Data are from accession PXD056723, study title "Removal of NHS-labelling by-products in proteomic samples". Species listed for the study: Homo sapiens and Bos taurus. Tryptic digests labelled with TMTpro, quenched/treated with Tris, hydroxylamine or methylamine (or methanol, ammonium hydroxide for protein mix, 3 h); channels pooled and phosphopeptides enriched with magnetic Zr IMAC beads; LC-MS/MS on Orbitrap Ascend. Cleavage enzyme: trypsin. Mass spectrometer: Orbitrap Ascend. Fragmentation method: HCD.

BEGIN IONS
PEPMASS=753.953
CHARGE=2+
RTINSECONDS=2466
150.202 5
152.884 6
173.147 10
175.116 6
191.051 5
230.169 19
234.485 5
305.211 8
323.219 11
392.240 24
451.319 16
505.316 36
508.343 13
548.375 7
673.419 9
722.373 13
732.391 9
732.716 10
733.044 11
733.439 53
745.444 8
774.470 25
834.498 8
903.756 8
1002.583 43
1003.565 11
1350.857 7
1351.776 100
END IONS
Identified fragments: tag ion 305.211; b1 392.240; y1 451.319; y2 508.343; b4 673.419; y4 733.439; parent-17^2+ 745.444; b5 774.470; y5 834.498; y7 1002.583
Likeliest peptide: (+304.21)-SLPATPQGK(+304.21)
Match confidence: 99%
Modified residues: a TMTpro tag on the N-terminus and a TMTpro tag on K9
Elemental formula: C55[13C]14H117N13[15N]4O19
Calculated monoisotopic mass: 1505.9063 Da
Intensity explained: 42%
Bonds covered: 6 of 8
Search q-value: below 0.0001
Protein match: Chromatin assembly factor 1 subunit A (CHAF1A, Q13111)
Organism: Homo sapiens
Observed mass: 1505.891 Da
Order taken from the database: P3-A4, P6-Q7